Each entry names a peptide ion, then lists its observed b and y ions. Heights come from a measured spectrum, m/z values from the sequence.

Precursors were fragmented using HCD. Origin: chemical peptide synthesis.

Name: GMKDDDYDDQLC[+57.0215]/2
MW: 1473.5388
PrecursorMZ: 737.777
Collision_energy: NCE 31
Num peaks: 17
179.048 999 y1+
189.069 22 b2+
292.133 332 y2+
317.164 13 b3+
420.191 8 y3+
432.191 53 b4+
470.671 26 b8++
528.185 45 b9++
547.218 62 b5+
592.214 16 b10++
648.756 10 b11++
662.245 118 b6+
825.308 87 b7+
940.335 109 b8+
1055.362 102 b9+
1183.421 189 b10+
1296.505 60 b11+

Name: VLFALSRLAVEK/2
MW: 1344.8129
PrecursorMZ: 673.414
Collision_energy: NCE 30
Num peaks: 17
147.113 910 y1+
213.160 774 b2+
276.155 353 y2+
360.228 210 b3+
375.224 140 y3+
431.265 70 b4+
446.261 80 y4+
567.338 999 y10++
623.880 485 y11++
787.482 69 b7+
802.478 284 y7+
915.562 320 y8+
971.604 408 b9+
986.599 517 y9+
1070.672 548 b10+
1133.668 795 y10+
1199.715 459 b11+

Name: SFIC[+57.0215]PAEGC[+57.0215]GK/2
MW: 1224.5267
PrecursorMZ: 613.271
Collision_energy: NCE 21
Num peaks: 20
147.113 17 y1+
204.134 22 y2+
235.108 409 b2+
348.192 325 b3+
359.663 13 y7++
364.165 10 y3+
421.186 67 y4+
439.678 282 y8++
496.220 485 y9++
508.222 256 b4+
550.229 25 y5+
569.755 35 y10++
605.275 11 b5+
621.266 28 y6+
676.312 11 b6+
718.319 999 y7+
805.355 28 b7+
878.349 676 y8+
991.434 218 y9+
1022.407 14 b9+

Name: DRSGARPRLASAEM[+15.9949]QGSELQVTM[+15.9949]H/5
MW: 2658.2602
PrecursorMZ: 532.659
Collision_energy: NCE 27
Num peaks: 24
156.077 147 y1+
252.118 18 y4++
303.112 49 y2+
316.147 37 y5++
372.689 70 y6++
404.160 221 y3+
413.562 17 b12+++
437.210 7 y7++
456.576 124 b13+++
503.228 254 y4+
505.588 233 b14+++
548.274 135 b15+++
567.281 303 b16+++
596.292 224 b17+++
631.287 177 y5+
639.306 999 b18+++
640.637 12 y17+++
677.001 153 b19+++
719.687 108 b20+++
744.371 80 y6+
873.413 31 y7+
958.456 8 b18++
960.445 15 y8+
960.451 15 y17++

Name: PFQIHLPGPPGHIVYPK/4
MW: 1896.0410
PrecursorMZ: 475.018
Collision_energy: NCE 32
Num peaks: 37
147.113 161 y1+
244.166 999 y2+
245.128 137 b2+
312.169 985 b5++
336.527 26 y9+++
368.711 150 b6++
373.187 711 b3+
378.724 125 y6++
387.885 280 y11+++
407.229 307 y3+
407.235 307 y7++
426.896 134 b12+++
445.748 137 b8++
455.761 154 y8++
464.591 43 b13+++
486.271 374 b4+
494.274 29 b9++
497.614 25 b14+++
504.287 901 y9++
506.297 204 y4+
532.798 292 y10++
571.311 72 b11++
581.324 485 y11++
600.670 35 y16+++
619.381 154 y5+
623.330 620 b5+
637.866 35 y12++
639.841 123 b12++
696.383 30 b13++
736.414 208 b6+
756.440 107 y6+
813.462 86 y7+
890.488 85 b8+
910.515 442 y8+
1007.567 75 y9+
1064.589 102 y10+
1161.641 51 y11+

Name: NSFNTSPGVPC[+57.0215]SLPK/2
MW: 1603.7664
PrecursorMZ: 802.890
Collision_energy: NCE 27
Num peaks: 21
147.113 20 y1+
202.082 86 b2+
244.166 195 y2+
349.151 160 b3+
357.250 16 y3+
444.282 21 y4+
463.194 80 b4+
477.758 28 y9++
521.273 10 y10++
564.241 80 b5+
651.273 68 b6+
701.365 731 y6+
800.433 22 y7+
857.455 58 y8+
904.416 71 b9+
954.508 999 y9+
1041.540 316 y10+
1142.587 186 y11+
1256.630 177 y12+
1361.615 19 b13+
1403.699 25 y13+

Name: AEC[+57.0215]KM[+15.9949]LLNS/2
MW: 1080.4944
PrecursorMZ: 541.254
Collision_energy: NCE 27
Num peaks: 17
106.050 86 y1+
201.087 706 b2+
220.093 954 y2+
333.177 97 y3+
361.118 166 b3+
375.170 296 b6++
431.712 176 b7++
441.215 151 y7++
488.733 281 b8++
505.736 42 y8++
593.296 13 y5+
636.248 145 b5+
721.391 173 y6+
749.332 862 b6+
862.416 999 b7+
881.422 549 y7+
976.459 36 b8+

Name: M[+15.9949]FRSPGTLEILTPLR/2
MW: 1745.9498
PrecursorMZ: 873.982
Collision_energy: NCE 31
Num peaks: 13
175.119 999 y1+
295.111 172 b2+
385.256 356 y3+
451.212 196 b3+
486.303 213 y4+
518.250 315 b9++
712.472 291 y6+
800.464 338 y14++
1035.493 308 b9+
1209.720 832 y11+
1261.661 215 b11+
1296.752 624 y12+
1572.845 211 b14+

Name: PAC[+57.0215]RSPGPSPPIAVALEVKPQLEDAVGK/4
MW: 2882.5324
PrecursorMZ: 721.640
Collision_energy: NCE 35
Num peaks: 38
147.113 514 y1+
169.097 406 b2+
204.134 716 y2+
303.203 113 y3+
363.671 323 b7++
374.240 220 y4+
412.198 187 b8++
455.714 525 b9++
478.756 350 y9++
485.229 66 b4+
489.267 162 y5+
504.240 495 b10++
542.803 112 y10++
552.766 189 b11++
572.261 141 b5+
592.338 98 y11++
609.308 386 b12++
618.309 137 y6+
644.827 501 b13++
658.714 596 y19+++
694.361 332 b14++
718.389 93 b21+++
726.335 441 b7+
729.880 290 b15++
731.393 165 y7+
748.920 182 y14++
786.422 89 b16++
798.454 270 y15++
833.972 150 y16++
890.514 194 y17++
910.420 773 b9+
939.041 260 y18++
956.505 999 y9+
987.567 219 y19++
1084.600 227 y10+
1183.668 141 y11+
1312.711 128 y12+
1425.795 82 y13+

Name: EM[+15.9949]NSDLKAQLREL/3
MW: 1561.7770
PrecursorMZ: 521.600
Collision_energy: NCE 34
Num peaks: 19
132.102 68 y1+
261.145 15 y2+
277.085 80 b2+
329.698 11 y5++
365.216 13 y6++
417.246 215 y3+
429.264 405 y7++
485.806 344 y8++
530.330 397 y4+
543.319 142 y9++
586.835 214 y10++
593.187 16 b5+
643.857 347 y11++
658.388 398 y5+
717.375 22 y12++
729.425 999 y6+
857.520 193 y7+
970.604 43 y8+
1085.631 29 y9+